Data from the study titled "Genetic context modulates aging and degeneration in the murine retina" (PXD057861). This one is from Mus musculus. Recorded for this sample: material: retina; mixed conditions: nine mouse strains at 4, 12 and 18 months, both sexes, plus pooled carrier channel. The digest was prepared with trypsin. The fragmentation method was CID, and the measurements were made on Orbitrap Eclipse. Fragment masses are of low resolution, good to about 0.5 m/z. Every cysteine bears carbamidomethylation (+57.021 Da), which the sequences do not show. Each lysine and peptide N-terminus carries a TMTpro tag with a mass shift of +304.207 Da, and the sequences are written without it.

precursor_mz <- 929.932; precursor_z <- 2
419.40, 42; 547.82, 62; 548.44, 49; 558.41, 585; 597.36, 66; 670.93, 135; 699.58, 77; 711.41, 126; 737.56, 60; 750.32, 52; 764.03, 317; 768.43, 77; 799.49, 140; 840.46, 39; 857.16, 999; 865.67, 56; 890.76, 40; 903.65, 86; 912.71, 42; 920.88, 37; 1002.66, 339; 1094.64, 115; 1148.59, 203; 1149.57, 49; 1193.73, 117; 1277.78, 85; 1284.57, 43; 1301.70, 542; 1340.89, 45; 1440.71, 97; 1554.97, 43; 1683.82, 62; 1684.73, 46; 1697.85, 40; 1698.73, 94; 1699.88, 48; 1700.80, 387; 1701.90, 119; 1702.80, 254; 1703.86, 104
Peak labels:
| m/z | ion |
|---|---|
| 558.41 | y4 |
| 1148.59 | y10 |
| 1277.78 | y11 +E |
| 1440.71 | y12 +Y |
| 419.40 | b1 +N |
| 711.41 | b3 +YE |
| 768.43 | b4 +G |
| 1002.66 | b6 +YA |
| 1301.70 | b9 +PSD |
| 840.46 | y7-NH3 |
| 750.32 | b4-H2O |
| 1284.57 | b9-NH3 |
| 903.65 | a5 |
| 920.88 | parent-H2O(2+) |
| 1149.57 | y10 M+1 |
Peptide call: NYEGYAPSDGYYR 99%
Mods: only the fixed ones
Formula: C78[13C]7H116N18[15N]2O27
Calculated monoisotopic mass: 1857.8494 Da
Share of listed intensity explained: 41%
Backbone bonds with an ion: 6 of 12
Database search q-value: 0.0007
Species: Mus musculus
Neutral mass: 1857.849 Da
Cleavage: one end was not made by the enzyme
Order taken from the database: Y5-A6, P7-D9, G10-R13